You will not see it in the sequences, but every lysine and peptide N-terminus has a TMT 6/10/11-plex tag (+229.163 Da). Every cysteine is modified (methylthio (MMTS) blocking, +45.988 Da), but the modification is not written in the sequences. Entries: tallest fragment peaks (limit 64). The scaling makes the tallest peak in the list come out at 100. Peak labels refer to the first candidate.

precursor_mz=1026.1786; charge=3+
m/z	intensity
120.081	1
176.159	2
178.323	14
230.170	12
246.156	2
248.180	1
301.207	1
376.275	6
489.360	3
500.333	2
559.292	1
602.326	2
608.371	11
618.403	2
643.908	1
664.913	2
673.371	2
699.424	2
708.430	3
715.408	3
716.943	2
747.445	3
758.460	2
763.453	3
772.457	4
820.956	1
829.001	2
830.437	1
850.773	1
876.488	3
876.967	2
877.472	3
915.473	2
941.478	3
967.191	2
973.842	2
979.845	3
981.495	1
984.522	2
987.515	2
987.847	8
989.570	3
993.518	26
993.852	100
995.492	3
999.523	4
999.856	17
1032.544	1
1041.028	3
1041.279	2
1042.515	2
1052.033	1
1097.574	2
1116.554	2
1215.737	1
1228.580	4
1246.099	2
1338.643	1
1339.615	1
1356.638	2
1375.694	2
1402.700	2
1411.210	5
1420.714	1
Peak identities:
376.28 y1
489.36 y2
618.40 y3
747.45 y4
876.49 y5
989.57 y6
1338.64 y9
876.97 y11^2
301.21 b1
559.29 b3
915.47 b6
1032.54 y14-H3PO4^2
1097.57 b8-H3PO4
820.96 b11-H3PO4^2
995.49 b14-H3PO4^2
1052.03 b15-H3PO4^2
1116.55 b16-H3PO4^2
993.52 prec-H3PO4^3
230.17 intact tag
877.47 y11^2 iso1
Plausible peptides: {"AEERAELS(+79.97)EGKCAELEEELK": "high, 99%"}
Modifications: phosphorylation on S8
Chemical formula: C118[13C]12H218N28[15N]3O47PS2
Precursor mass error: +0.8 ppm
Intensity explained: 25%
Bond coverage: 11 of 19
From protein: Tropomyosin alpha-1 chain (Tpm1, P58771)
Residues: 179-198

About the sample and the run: Origin (species): Mus musculus. Conditions of this sample: strain: C57BL/6J; material: quadriceps muscle; extract: TiO2 phosphopeptide enrichment (acetyl-lysine flow-through); sex: male; mixed groups: young, aged, aged + Corylin, pooled reference. The enzyme used for digestion was trypsin. Spectra were acquired on Orbitrap Fusion Lumos.